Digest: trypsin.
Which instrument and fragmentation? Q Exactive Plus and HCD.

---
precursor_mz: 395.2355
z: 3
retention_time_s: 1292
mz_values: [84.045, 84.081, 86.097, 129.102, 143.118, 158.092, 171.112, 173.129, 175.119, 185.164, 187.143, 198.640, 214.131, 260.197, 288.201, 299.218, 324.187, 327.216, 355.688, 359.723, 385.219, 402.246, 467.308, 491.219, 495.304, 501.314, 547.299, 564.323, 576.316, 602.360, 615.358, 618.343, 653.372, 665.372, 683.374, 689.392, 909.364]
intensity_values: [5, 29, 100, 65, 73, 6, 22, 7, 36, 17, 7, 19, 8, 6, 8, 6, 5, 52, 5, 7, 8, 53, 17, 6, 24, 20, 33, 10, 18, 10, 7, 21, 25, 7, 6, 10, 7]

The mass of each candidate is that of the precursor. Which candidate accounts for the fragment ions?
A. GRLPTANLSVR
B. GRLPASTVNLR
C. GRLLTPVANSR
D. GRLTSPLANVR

B (GRLPASTVNLR).

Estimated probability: 0.99
Ions assigned: y1 175.119, y2 288.201, y3 402.246, y4 501.314, y5 602.360, y6 689.392, b2 214.131, b3 327.216, b5 495.304, b7 683.374, y1-NH3 158.092, y3-NH3 385.219, b6-H2O 564.323, b7-H2O 665.372, a3 299.218, a5 467.308, Imm-L/I 86.097